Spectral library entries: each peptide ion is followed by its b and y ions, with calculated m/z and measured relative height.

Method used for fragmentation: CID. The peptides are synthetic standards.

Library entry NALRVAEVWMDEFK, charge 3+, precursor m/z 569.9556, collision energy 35
186.087;62 (b2)
212.116;5 (y3²⁺)
228.140;6 (b4²⁺)
269.629;10 (y4²⁺)
294.181;63 (y2)
299.171;66 (b3)
313.193;41 (b6²⁺)
335.149;49 (y5²⁺)
377.714;125 (b7²⁺)
423.224;78 (y3)
427.248;467 (b8²⁺)
428.189;651 (y6²⁺)
455.272;41 (b4)
477.723;285 (y7²⁺)
520.288;608 (b9²⁺)
538.251;323 (y4)
542.244;170 (y8²⁺)
554.341;147 (b5)
577.763;24 (y9²⁺)
585.808;152 (b10²⁺)
625.378;66 (b6)
627.297;17 (y10²⁺)
643.322;51 (b11²⁺)
669.291;704 (y5)
705.348;192 (y11²⁺)
707.843;102 (b12²⁺)
754.421;390 (b7)
761.890;999 (y12²⁺)
781.377;118 (b13²⁺)
797.408;107 (y13²⁺)
853.489;535 (b8)
855.371;720 (y6)
954.439;76 (y7)
1039.568;54 (b9)
1083.482;46 (y8)
1154.519;11 (y9)
1253.587;1 (y10)
1285.636;3 (b11)

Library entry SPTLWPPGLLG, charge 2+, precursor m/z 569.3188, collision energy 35
185.092;2 (b2)
189.123;10 (y2)
286.140;1 (b3)
359.229;2 (y4)
399.224;33 (b4)
456.282;35 (y5)
553.334;999 (y6)
585.303;744 (b5)
682.356;2 (b6)
739.414;39 (y7)
779.409;5 (b7)
852.498;1 (y8)
949.514;65 (b9)
953.545;3 (y9)
1062.598;1 (b10)

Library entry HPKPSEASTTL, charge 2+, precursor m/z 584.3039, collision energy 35
233.150;226 (y2)
235.119;254 (b2)
334.197;58 (y3)
363.214;8 (b3)
374.193;56 (b7²⁺)
417.709;48 (b8²⁺)
421.229;23 (y4)
460.267;29 (b4)
467.248;38 (y9²⁺)
468.233;175 (b9²⁺)
492.266;89 (y5)
515.774;999 (y10²⁺)
518.757;561 (b10²⁺)
547.299;57 (b5)
676.341;111 (b6)
747.378;105 (b7)
805.394;121 (y8)
834.410;106 (b8)
933.489;262 (y9)
935.458;255 (b9)
1030.542;289 (y10)

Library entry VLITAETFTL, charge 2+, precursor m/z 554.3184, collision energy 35
213.160;77 (b2)
233.150;108 (y2)
326.244;78 (b3)
380.218;43 (y3)
427.292;57 (b4)
481.266;704 (y4)
498.329;353 (b5)
610.308;157 (y5)
627.371;999 (b6)
681.345;55 (y6)
728.419;63 (b7)
782.393;169 (y7)
875.487;88 (b8)
895.477;25 (y8)
976.535;211 (b9)
1008.561;2 (y9)

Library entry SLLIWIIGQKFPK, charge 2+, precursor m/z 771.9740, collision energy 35
244.166;342 (y2)
314.207;372 (b3)
391.234;197 (y3)
409.250;77 (y7²⁺)
427.292;249 (b4)
519.329;75 (y4)
558.832;332 (y9²⁺)
613.371;346 (b5)
615.374;544 (y10²⁺)
647.388;165 (y5)
650.395;109 (b11²⁺)
671.916;478 (y11²⁺)
704.409;619 (y6)
726.455;999 (b6)
728.458;651 (y12²⁺)
817.493;697 (y7)
839.539;170 (b7)
896.560;116 (b8)
930.577;475 (y8)
1024.619;72 (b9)
1116.656;837 (y9)
1152.714;107 (b10)
1229.740;119 (y10)
1299.782;795 (b11)
1342.825;37 (y11)
1396.835;91 (b12)

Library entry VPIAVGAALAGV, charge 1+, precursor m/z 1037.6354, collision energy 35
310.213;3 (b3)
359.229;2 (y4)
381.250;45 (b4)
480.318;37 (b5)
501.303;4 (y6)
537.340;45 (b6)
558.325;35 (y7)
608.377;84 (b7)
657.393;56 (y8)
679.414;243 (b8)
728.430;49 (y9)
792.498;489 (b9)
841.514;6 (y10)
863.535;999 (b10)
920.556;543 (b11)
938.567;29 (y11)

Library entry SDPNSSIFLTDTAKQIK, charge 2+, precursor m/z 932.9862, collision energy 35
260.197;1 (y2)
300.119;2 (b3)
388.255;10 (y3)
414.162;2 (b4)
501.194;8 (b5)
509.301;1 (y9²⁺)
516.350;14 (y4)
582.835;2 (y10²⁺)
587.388;11 (y5)
588.226;10 (b6)
639.377;4 (y11²⁺)
688.435;68 (y6)
701.310;29 (b7)
726.409;22 (y13²⁺)
739.362;2 (b14²⁺)
783.430;8 (y14²⁺)
803.391;57 (b15²⁺)
803.462;57 (y7)
831.957;999 (y15²⁺)
848.378;27 (b8)
859.933;14 (b16²⁺)
889.470;9 (y16²⁺)
904.510;125 (y8)
961.463;22 (b9)
1017.594;87 (y9)
1062.510;11 (b10)
1164.662;206 (y10)
1177.537;10 (b11)
1277.746;47 (y11)
1278.585;22 (b12)
1349.622;6 (b13)
1364.778;34 (y12)
1451.810;18 (y13)
1477.717;5 (b14)
1565.853;5 (y14)
1605.776;9 (b15)
1662.906;2 (y15)
1718.859;9 (b16)